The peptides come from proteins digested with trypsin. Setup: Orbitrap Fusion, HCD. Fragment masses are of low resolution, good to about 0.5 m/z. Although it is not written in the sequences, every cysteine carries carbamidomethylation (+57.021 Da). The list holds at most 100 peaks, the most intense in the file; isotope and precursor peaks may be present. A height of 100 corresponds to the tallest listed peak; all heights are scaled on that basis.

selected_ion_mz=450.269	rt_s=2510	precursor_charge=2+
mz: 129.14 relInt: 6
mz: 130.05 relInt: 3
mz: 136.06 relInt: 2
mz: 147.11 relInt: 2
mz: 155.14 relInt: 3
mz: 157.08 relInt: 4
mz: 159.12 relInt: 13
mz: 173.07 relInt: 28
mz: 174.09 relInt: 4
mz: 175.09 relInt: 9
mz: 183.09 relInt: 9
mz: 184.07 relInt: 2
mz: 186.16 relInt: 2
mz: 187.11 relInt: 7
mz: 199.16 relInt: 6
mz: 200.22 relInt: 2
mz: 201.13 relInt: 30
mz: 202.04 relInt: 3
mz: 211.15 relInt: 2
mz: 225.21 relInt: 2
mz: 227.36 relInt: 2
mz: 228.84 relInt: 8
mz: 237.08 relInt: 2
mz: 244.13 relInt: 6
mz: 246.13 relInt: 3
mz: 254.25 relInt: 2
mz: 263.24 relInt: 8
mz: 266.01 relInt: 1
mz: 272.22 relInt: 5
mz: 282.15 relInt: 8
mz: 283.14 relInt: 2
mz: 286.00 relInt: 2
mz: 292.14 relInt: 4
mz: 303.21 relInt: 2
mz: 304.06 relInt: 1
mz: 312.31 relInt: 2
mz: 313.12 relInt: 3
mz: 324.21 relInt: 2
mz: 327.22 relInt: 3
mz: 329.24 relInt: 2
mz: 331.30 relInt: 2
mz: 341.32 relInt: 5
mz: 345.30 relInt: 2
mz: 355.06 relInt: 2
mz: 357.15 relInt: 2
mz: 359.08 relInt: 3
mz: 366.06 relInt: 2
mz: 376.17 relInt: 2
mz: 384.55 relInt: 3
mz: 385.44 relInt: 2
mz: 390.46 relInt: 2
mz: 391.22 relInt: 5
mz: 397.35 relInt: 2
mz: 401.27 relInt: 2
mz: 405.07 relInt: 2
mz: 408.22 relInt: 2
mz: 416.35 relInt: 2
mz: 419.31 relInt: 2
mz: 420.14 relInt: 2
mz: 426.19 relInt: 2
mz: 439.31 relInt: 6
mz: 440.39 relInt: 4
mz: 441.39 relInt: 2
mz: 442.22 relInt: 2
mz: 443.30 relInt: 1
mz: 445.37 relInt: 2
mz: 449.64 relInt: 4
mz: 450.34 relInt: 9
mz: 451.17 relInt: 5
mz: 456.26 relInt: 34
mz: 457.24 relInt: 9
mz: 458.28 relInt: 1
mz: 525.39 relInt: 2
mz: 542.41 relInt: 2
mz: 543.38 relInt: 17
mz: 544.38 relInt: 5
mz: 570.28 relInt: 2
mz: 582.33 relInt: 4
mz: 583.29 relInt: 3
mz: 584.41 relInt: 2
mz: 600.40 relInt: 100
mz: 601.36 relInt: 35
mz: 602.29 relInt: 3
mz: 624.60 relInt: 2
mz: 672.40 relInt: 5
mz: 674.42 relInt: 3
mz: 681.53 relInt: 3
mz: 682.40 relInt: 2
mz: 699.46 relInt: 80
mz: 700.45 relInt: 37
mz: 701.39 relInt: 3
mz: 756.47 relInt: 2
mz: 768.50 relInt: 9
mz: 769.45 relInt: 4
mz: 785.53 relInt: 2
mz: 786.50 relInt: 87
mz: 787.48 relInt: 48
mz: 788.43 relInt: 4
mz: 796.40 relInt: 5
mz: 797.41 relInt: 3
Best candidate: ISVGSPIAR
Est. probability: 0.50
Close rivals: ISVGSPLAR, 0.50
Peaks accounted for (top candidate): a2 at 173.07, y1 at 175.09, b2-H2O at 183.09, b2 at 201.13, y4^2+ at 228.84, y2 at 246.13, b3-H2O at 282.15, b4 at 357.15, y4-NH3 at 439.31, y4 at 456.26, y4 isotope at 457.24, y5 at 543.38, y5 isotope at 544.38, y6-H2O at 582.33, y6 at 600.40, y6 isotope at 601.36, y7-H2O at 681.53, y7 at 699.46, y7 isotope at 700.45, y8-H2O at 768.50, y8 at 786.50, y8 isotope at 787.48